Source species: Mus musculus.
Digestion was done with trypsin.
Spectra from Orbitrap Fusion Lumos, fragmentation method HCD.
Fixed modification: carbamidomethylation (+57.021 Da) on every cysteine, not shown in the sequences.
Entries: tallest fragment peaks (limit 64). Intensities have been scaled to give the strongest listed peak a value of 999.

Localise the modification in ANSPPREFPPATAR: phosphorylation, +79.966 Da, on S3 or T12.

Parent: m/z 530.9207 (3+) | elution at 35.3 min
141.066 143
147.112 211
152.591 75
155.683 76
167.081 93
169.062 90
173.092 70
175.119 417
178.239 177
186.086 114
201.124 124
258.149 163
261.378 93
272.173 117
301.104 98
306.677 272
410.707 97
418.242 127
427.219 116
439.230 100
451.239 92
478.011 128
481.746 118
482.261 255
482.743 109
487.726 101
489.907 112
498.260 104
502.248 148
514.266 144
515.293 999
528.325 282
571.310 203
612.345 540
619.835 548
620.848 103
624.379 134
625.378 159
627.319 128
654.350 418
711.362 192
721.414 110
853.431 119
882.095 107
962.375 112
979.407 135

Judged by y5 at 515.293, y6 at 612.345 and y11^2 at 619.835, the fit is to S3 and not to T12. Position of the modification: S3. Written out: ANS[Phospho]PPREFPPATAR.

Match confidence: 99%
Fragment ions: b2-NH3 (169.062), internal AT (173.092), y1 (175.119), b2 (186.086), y5^2 (258.149), y6^2 (306.677), y4 (418.242), prec-H3PO4^3 (498.260), y9-NH3^2 (514.266), y5 (515.293), y10^2 (571.310), y6 (612.345), y11^2 (619.835), y12-H3PO4^2 (654.350), y13-H3PO4^2 (711.362), b8-NH3 (962.375), b8 (979.407)